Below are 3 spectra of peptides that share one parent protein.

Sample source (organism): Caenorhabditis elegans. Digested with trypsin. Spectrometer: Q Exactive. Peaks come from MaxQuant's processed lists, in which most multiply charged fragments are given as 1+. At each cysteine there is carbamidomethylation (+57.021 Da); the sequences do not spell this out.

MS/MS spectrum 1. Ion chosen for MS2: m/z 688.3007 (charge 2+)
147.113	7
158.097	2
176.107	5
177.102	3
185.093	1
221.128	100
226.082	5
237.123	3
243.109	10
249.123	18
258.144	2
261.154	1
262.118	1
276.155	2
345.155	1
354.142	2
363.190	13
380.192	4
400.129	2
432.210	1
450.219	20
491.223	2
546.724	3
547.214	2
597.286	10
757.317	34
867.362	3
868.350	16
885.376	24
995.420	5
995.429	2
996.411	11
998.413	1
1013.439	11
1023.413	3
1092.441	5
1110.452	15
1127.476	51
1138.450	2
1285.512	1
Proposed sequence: TFNQQCFSSEK, 99%
Annotated peaks: 147.11 (y1) | 276.16 (y2) | 363.19 (y3) | 450.22 (y4) | 597.29 (y5) | 757.32 (y6) | 885.38 (y7) | 1013.44 (y8) | 1127.48 (y9) | 249.12 (b2) | 491.22 (b4) | 258.14 (y2-H2O) | 432.21 (y4-H2O) | 867.36 (y7-H2O) | 868.35 (y7-NH3) | 995.43 (y8-H2O) | 996.41 (y8-NH3) | 1110.45 (y9-NH3) | 345.16 (b3-H2O) | 221.13 (a2) | 243.11 (NQ internal) | 262.12 (FN internal)

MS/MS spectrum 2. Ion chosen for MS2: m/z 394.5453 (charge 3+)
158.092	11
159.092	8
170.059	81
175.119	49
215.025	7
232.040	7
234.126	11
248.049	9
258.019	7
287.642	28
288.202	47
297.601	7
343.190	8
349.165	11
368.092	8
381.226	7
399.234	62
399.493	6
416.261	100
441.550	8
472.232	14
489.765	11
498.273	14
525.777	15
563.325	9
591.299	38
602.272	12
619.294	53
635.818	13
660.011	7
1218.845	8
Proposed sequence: WREFFQIR, 99%
Annotated peaks: 175.12 (y1) | 288.20 (y2) | 416.26 (y3) | 563.33 (y4) | 498.27 (y7++) | 343.19 (b2) | 472.23 (b3) | 619.29 (b4) | 158.09 (y1-NH3) | 399.23 (y3-NH3) | 489.77 (y7-NH3++) | 602.27 (b4-NH3) | 591.30 (a4) | 159.09 (W immonium)

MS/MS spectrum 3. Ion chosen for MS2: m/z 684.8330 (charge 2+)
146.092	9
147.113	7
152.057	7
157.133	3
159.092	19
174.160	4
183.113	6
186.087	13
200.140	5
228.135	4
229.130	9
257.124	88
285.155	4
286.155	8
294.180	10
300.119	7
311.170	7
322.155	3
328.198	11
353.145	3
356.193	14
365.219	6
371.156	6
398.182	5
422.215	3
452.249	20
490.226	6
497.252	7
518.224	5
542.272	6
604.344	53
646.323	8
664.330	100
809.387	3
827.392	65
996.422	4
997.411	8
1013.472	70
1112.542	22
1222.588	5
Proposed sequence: AGQVWYPDSAFK, 99%
Annotated peaks: 147.11 (y1) | 294.18 (y2) | 365.22 (y3) | 452.25 (y4) | 664.33 (y6) | 827.39 (y7) | 1013.47 (y8) | 1112.54 (y9) | 257.12 (b3) | 356.19 (b4) | 542.27 (b5) | 646.32 (y6-H2O) | 809.39 (y7-H2O) | 1222.59 (y10-H2O) | 229.13 (a3) | 328.20 (a4) | 186.09 (GQ internal) | 200.14 (QV-CO internal) | 228.14 (QV internal) | 285.16 (GQV internal) | 286.16 (VW internal) | 300.12 (PDS internal) | 371.16 (PDSA internal) | 518.22 (PDSAF internal) | 159.09 (W immonium)

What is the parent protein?
Acetyl-CoA carboxylase (pod-2, H2L0M0).